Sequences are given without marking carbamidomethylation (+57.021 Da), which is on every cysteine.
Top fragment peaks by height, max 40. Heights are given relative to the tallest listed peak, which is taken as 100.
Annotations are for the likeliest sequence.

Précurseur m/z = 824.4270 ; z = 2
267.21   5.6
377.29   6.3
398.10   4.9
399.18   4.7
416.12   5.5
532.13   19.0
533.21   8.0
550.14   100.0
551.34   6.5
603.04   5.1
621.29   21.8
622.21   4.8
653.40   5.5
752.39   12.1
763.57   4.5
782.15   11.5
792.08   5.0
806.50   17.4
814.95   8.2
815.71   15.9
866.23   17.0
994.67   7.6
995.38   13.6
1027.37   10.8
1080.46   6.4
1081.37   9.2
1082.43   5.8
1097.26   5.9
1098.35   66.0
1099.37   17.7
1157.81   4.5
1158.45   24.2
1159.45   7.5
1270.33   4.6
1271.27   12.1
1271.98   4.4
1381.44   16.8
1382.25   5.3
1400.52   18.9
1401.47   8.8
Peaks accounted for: 267.21 y2, 550.14 y5, 621.29 y6, 752.39 y7, 866.23 y8, 995.38 y9, 1158.45 y10, 1271.27 y11, 1400.52 y12, 377.29 b3, 653.40 b5, 782.15 b6, 1027.37 b8, 1098.35 b9, 1381.44 b12, 532.13 y5-H2O, 603.04 y6-H2O, 1080.46 b9-H2O, 1081.37 b9-NH3, 533.21 y5-H2O+i, 551.34 y5+i, 622.21 y6+i, 1082.43 b9-NH3+i, 1099.37 b9+i, 1159.45 y10+i, 1382.25 b12+i, 1401.47 y12+i
Ranking: {"LK[+6.0201]EIYENMAPGENK[+6.0201]": "99%"}
Mass error: +1.1 ppm; Matched intensity: 83%; Bond coverage: 9 of 13; Source protein: 26S proteasome non-ATPase regulatory subunit 2 (Psmd2, Q8VDM4); Location: 106-119; Species: Mus musculus; Residues the ladder does not order: L1-K2, P10-E12, N13-K14

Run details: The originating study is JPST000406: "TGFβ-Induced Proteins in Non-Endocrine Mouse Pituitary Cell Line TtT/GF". Sample species: Mus musculus. Sample conditions: strain: TtT/GF; material: cultured cells; silac mix: vehicle (light) and SB431542 TGFβ receptor I inhibitor (heavy); fraction: fraction 5. The protease used was trypsin. Instrument | LTQ Orbitrap. Fragment masses are of low resolution, good to about 0.5 m/z.